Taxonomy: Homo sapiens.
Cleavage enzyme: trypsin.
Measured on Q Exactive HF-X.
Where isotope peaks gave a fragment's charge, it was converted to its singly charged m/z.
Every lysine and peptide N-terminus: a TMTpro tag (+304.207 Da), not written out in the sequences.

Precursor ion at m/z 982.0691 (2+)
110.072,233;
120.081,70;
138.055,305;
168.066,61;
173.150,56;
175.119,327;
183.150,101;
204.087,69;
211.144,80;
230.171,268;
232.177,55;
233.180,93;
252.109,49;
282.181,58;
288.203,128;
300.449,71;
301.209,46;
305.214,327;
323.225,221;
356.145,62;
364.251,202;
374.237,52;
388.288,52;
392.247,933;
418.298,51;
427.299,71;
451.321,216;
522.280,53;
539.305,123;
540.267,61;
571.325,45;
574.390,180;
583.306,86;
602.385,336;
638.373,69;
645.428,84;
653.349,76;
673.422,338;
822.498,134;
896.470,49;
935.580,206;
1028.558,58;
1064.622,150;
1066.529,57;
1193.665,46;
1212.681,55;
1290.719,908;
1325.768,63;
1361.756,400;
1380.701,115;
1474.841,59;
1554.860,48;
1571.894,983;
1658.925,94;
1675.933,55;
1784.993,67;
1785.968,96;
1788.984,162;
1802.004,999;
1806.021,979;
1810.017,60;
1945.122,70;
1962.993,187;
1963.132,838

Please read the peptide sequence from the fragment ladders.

At charge 2+, a precursor m/z of 982.0691 gives a neutral mass of 1962.124 Da.

The y ladder begins at 19.018 (water plus a proton) and is read from the C-terminus:
y1 175.119: +156.101 = R
y2 288.203: +113.084 = L/I
y4 539.305: +251.102 = perhaps H + N (order unknown)
y5 638.373: +99.068 = V
y7 822.498: +184.125 = perhaps A + L/I (order unknown)
y8 935.580: +113.082 = L/I
y9 1064.622: +129.042 = E
y10 1193.665: +129.043 = E
y11 1290.719: +97.054 = P
y12 1361.756: +71.037 = A
y13 1474.841: +113.085 = L/I
y14 1571.894: +97.053 = P
Between the last y ion and the whole peptide (MH+): 391.24 = S with the terminal +304.21

b series, reading in from the N-terminus, initial value a proton (1.007):
b1 392.247: +391.240 = S with the terminal +304.21
b3 602.385: +210.138 = perhaps L/I + P (order unknown)
b4 673.422: +71.037 = A
b(n) 1028.558: +355.136 = an unassigned stretch
b(n) 1212.681: +184.123 = perhaps A + L/I (order unknown)
b(n) 1325.768: +113.087 = L/I
b(n) 1675.933: +350.165 = an unassigned stretch
From the final b ion to the full peptide (MH+, water subtracted): 269.19 = perhaps L/I + R (order unknown)

Given the precursor mass, the b ion at 1212.681 and the y ion at 822.498 break bonds that are 71.04 apart: A

Reading, N- to C-terminus: SPLAPEELALV[251.102]LR (unresolved stretches are given as masses). L = Leu or Ile.

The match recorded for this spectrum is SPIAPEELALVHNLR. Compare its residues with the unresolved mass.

251.102 Da is HN, whose residues add up to 251.102.
The whole peptide comes to 1962.122 Da, against 1962.124 measured.

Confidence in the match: 0.99
What each peak is: Imm-H at 110.07, y1 at 175.12, int(PI-CO) at 183.15, int(PI) at 211.14, int(HN) at 252.11, int(PIA) at 282.18, y2 at 288.20, cleaved tag at 305.21, int(PEE) at 356.15, a1 at 364.25, b1 at 392.25, y4-NH3 at 522.28, y4 at 539.31, int(PEELA) at 540.27, a3 at 574.39, b3 at 602.39, y5 at 638.37, a4 at 645.43, int(PEELAL) at 653.35, b4 at 673.42, y7 at 822.50, y8 at 935.58, b7 at 1028.56, y9 at 1064.62, y10 at 1193.67, b9 at 1212.68, y11 at 1290.72, b10 at 1325.77, y12 at 1361.76, y13 at 1474.84, y14-NH3 at 1554.86, y14 at 1571.89, b13 at 1675.93, prec at 1963.13